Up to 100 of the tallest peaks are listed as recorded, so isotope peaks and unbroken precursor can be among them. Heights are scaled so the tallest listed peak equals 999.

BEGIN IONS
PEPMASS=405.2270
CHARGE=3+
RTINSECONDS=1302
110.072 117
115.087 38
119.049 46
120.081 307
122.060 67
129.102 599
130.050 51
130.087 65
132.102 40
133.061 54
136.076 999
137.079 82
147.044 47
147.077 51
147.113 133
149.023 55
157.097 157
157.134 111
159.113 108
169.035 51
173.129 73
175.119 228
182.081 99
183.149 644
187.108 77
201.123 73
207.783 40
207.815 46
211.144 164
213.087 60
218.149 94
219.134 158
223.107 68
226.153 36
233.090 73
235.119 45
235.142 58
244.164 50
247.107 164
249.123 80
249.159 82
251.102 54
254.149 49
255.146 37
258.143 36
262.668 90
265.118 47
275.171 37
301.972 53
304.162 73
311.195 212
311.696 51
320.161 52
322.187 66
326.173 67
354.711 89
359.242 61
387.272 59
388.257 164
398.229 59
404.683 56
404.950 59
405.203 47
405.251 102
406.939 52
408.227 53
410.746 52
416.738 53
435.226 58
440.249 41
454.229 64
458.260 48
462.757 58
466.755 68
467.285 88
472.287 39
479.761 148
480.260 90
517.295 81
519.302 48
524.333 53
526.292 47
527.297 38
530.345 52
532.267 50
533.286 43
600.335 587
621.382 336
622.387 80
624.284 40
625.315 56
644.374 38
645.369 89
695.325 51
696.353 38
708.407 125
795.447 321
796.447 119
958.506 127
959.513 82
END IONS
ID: VGVYSSPHLVR
Match probability: 0.99
Mods: none
Chemical formula: C55H88N16O15
Calculated mass: 1212.6615 Da
Precursor mass error: -1.9 ppm
Intensity explained: 40%
Bond coverage: 8 of 10
Peaks accounted for: 110.07 [Imm-H]; 129.10 [a2]; 136.08 [Imm-Y]; 137.08 [Imm-Y isotope]; 157.10 [b2]; 175.12 [y1]; 262.67 [y4^2]; 311.20 [y5^2]; 311.70 [y5^2 isotope]; 320.16 [internal GVY]; 354.71 [y6^2]; 387.27 [y3]; 398.23 [y7^2]; 479.76 [y8^2]; 480.26 [y8^2 isotope]; 524.33 [y4]; 621.38 [y5]; 622.39 [y5 isotope]; 708.41 [y6]; 795.45 [y7]; 796.45 [y7 isotope]; 958.51 [y8]; 959.51 [y8 isotope]

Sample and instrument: The protease here was trypsin. Precursors were fragmented using HCD; instrument: Q Exactive.